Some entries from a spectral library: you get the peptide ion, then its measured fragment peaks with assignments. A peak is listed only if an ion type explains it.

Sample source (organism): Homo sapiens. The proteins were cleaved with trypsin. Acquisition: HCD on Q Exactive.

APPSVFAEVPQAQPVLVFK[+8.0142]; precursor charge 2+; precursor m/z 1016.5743
    141.102[434] = a2
    169.098[400] = b2
    226.120[106] = internal PQ
    282.145[122] = internal PPS
    302.196[165] = y2
    335.172[158] = b4-H2O
    353.183[110] = b4
    381.214[250] = internal PPSV
    401.264[103] = y3
    409.280[104] = internal PVLV
    425.214[286] = internal PQAQ
    434.242[268] = b5-H2O
    452.252[200] = b5
    514.351[113] = y4
    528.284[171] = internal PPSVF
    599.320[297] = b6
    621.334[135] = internal PQAQPV
    670.352[151] = b7
    710.470[487] = y6
    799.400[231] = b8
    898.471[352] = b9
    981.060[180] = y18 2+
    981.555[293] = y18 2+ iso1
    1134.681[999] = y10
    1233.758[200] = y11
    1580.892[228] = y14
Confidence: firm, 99%